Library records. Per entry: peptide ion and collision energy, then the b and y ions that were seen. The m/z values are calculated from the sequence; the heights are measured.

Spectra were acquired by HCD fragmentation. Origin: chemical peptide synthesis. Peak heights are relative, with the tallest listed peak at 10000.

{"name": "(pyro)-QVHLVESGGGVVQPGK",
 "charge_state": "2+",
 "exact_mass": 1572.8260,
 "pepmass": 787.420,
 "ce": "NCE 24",
 "ions": [[147.113, 500, "y1"], [204.134, 200, "y2"], [301.187, 10000, "y3"], [348.167, 3601, "b3"], [429.246, 1600, "y4"], [461.251, 5298, "b4"], [528.314, 700, "y5"], [560.319, 4600, "b5"], [573.301, 300, "b12²⁺"], [682.370, 2000, "y14²⁺"], [684.404, 300, "y7"], [689.362, 2800, "b6"], [741.425, 700, "y8"], [776.394, 1100, "b7"], [798.447, 1600, "y9"], [833.415, 200, "b8"], [885.479, 2700, "y10"], [890.437, 300, "b9"], [947.458, 500, "b10"], [1014.521, 4800, "y11"], [1046.526, 1600, "b11"], [1113.590, 3899, "y12"], [1145.595, 2300, "b12"], [1226.674, 1200, "y13"], [1273.654, 5698, "b13"]]}

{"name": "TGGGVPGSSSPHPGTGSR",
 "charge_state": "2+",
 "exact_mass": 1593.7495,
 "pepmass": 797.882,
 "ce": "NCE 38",
 "ions": [[159.076, 400, "b2"], [175.119, 300, "y1"], [216.098, 500, "b3"], [273.119, 4500, "b4"], [319.172, 400, "y3"], [372.188, 1000, "b5"], [420.220, 200, "y4"], [448.223, 100, "y9²⁺"], [477.242, 500, "y5"], [535.255, 400, "y11²⁺"], [563.765, 500, "y12²⁺"], [574.294, 6099, "y6"], [612.292, 5200, "y13²⁺"], [661.826, 100, "y14²⁺"], [711.353, 500, "y7"], [808.406, 3501, "y8"], [895.438, 1000, "y9"], [982.470, 1000, "y10"], [1021.470, 300, "b12"], [1069.502, 600, "y11"], [1126.524, 1300, "y12"], [1223.576, 10000, "y13"]]}

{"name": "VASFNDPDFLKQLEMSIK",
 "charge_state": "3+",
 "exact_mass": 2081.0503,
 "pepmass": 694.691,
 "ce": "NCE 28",
 "ions": [[147.113, 400, "y1"], [171.113, 3501, "b2"], [258.145, 800, "b3"], [260.197, 200, "y2"], [347.229, 300, "y3"], [478.269, 500, "y4"], [488.778, 300, "y8²⁺"], [607.312, 400, "y5"], [618.855, 400, "y10²⁺"], [634.283, 100, "b6"], [676.368, 200, "y11²⁺"], [720.396, 400, "y6"], [724.895, 6099, "y12²⁺"], [782.408, 1600, "y13²⁺"], [839.429, 4500, "y14²⁺"], [848.455, 700, "y7"], [912.964, 2300, "y15²⁺"], [956.480, 10000, "y16²⁺"], [976.550, 600, "y8"], [991.998, 3201, "y17²⁺"], [1089.634, 200, "y9"], [1236.702, 200, "y10"], [1448.782, 400, "y12"]]}

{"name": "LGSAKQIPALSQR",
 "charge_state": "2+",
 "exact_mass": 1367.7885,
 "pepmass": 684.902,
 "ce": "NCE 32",
 "ions": [[171.113, 300, "b2"], [175.119, 700, "y1"], [258.145, 800, "b3"], [303.178, 100, "y2"], [329.182, 500, "b4"], [390.210, 500, "y3"], [457.277, 500, "b5"], [503.294, 200, "y4"], [520.814, 600, "y9²⁺"], [556.333, 200, "y10²⁺"], [574.331, 300, "y5"], [585.336, 1801, "b6"], [599.849, 300, "y11²⁺"], [628.359, 500, "y12²⁺"], [671.383, 10000, "y6"], [698.420, 1700, "b7"], [784.468, 3000, "y7"], [866.509, 100, "b9"], [912.526, 4099, "y8"], [979.594, 100, "b10"], [1040.621, 1000, "y9"], [1111.658, 200, "y10"]]}

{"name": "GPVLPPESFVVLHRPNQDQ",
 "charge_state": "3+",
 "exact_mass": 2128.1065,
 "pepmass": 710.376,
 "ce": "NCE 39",
 "ions": [[147.076, 600, "y1"], [155.081, 10000, "b2"], [254.150, 6001, "b3"], [262.103, 100, "y2"], [367.234, 400, "b4"], [390.162, 200, "y3"], [601.258, 1100, "y5"], [720.373, 200, "y12²⁺"], [757.359, 1400, "y6"], [784.894, 200, "y13²⁺"], [833.421, 800, "y14²⁺"], [870.483, 100, "b16²⁺"], [881.947, 1400, "y15²⁺"], [894.418, 2400, "y7"], [1007.502, 2300, "y8"], [1106.570, 2200, "y9"], [1205.639, 1300, "y10"], [1352.707, 600, "y11"], [1439.739, 900, "y12"], [1568.782, 500, "y13"], [1665.834, 800, "y14"]]}

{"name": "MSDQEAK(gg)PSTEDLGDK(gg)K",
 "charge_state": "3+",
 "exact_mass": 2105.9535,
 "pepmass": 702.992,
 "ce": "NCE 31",
 "ions": [[147.113, 1000, "y1"], [219.080, 2700, "b2"], [334.107, 1200, "b3"], [389.251, 4600, "y2"], [462.165, 1200, "b4"], [504.278, 1000, "y3"], [510.254, 300, "y8²⁺"], [561.299, 5601, "y4"], [591.208, 1300, "b5"], [602.296, 6201, "y10²⁺"], [662.245, 1300, "b6"], [674.383, 3701, "y5"], [723.365, 2400, "y11²⁺"], [758.884, 900, "y12²⁺"], [789.410, 3999, "y6"], [823.405, 700, "y13²⁺"], [904.383, 2500, "b7"], [918.453, 2300, "y7"], [944.948, 500, "y15²⁺"], [988.464, 1600, "y16²⁺"], [1019.500, 2200, "y8"], [1106.532, 1801, "y9"], [1203.585, 10000, "y10"], [1445.723, 300, "y11"]]}

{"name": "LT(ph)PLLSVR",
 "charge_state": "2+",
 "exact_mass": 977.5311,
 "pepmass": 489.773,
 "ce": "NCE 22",
 "ions": [[175.119, 100, "y1"], [295.105, 5400, "b2"], [342.724, 5098, "y6²⁺"], [361.219, 800, "y3"], [433.231, 300, "y7²⁺"], [474.303, 1000, "y4"], [505.242, 300, "b4"], [587.388, 400, "y5"], [684.440, 10000, "y6"], [865.454, 200, "y7"]]}

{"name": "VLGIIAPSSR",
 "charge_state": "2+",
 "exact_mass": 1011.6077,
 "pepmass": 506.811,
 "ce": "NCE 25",
 "ions": [[213.160, 3999, "b2"], [270.181, 3701, "b3"], [315.682, 200, "y6²⁺"], [372.224, 200, "y7²⁺"], [383.265, 2600, "b4"], [446.236, 3101, "y4"], [457.277, 400, "y9²⁺"], [496.349, 600, "b5"], [517.273, 4900, "y5"], [567.386, 300, "b6"], [630.357, 10000, "y6"], [743.441, 700, "y7"], [800.462, 8799, "y8"], [913.547, 300, "y9"]]}